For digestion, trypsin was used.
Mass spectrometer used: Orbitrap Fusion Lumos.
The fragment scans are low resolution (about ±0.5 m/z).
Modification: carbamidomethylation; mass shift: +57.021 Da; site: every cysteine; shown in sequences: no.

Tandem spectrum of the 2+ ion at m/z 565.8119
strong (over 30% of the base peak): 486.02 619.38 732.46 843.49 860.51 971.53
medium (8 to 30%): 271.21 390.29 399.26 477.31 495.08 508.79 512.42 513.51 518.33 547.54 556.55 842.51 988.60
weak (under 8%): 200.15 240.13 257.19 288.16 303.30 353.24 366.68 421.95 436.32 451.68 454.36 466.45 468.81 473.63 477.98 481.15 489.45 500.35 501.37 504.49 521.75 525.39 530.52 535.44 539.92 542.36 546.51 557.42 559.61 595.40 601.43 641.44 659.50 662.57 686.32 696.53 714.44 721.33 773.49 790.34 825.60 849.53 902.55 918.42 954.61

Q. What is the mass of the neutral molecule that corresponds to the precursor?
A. Computed: 1129.609 Da. Method: (m/z − 1.00728) × 2.

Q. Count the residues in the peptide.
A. 11 residues.

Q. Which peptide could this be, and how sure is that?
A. AAQQLTQSGVK
Estimated confidence: 99%

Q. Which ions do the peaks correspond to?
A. 303.30 y3+, 390.29 y4+, 518.33 y5+, 619.38 y6+, 732.46 y7+, 860.51 y8+, 988.60 y9+, 495.08 y9++, 271.21 b3+, 399.26 b4+, 512.42 b5+, 500.35 y5-H2O+, 601.43 y6-H2O+, 714.44 y7-H2O+, 842.51 y8-H2O+, 843.49 y8-NH3+, 971.53 y9-NH3+, 486.02 y9-H2O++, 595.40 b6-H2O+

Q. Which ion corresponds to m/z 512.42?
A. That peak, m/z 512.42, is b5+: the first 5 residues (AAQQL), charge 1+.